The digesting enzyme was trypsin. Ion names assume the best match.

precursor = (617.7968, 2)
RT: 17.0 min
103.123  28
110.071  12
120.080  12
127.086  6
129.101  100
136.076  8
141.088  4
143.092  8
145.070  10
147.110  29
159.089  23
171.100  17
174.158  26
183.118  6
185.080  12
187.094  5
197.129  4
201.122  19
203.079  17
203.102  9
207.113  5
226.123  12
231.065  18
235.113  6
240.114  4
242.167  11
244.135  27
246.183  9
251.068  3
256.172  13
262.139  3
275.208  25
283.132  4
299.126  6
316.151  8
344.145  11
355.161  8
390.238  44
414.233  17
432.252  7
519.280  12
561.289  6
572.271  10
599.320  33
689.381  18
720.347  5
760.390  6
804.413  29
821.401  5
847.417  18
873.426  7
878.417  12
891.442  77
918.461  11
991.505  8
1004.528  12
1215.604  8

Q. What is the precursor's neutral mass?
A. 1233.579 Da, found by subtracting 1.00728 from the m/z and multiplying the difference by 2.

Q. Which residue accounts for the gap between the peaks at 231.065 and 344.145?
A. The peaks are 113.080 apart, matching leucine or isoleucine (L/I) with residue mass 113.084.

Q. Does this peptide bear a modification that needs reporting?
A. No modification to report.

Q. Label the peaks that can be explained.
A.
ion	m/z
y8	891.442
y3	390.238
y1	147.110
y7	804.413
y2	275.208
y6	689.381
b2	231.065
y4	519.280
y9	1004.528
b3	344.145
a3	316.151
y8-H2O	873.426

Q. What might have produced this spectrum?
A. DDISDAVEDKK
P(correct): 99%

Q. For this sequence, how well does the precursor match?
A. Computed m/z 617.7935, giving +5.3 ppm error.

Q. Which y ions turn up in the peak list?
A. y1, y2, y3, y4, y6, y7, y8 and y9.

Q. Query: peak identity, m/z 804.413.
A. Identity of m/z 804.413: y7 - the last 7 residues (DAVEDKK), charge 1+.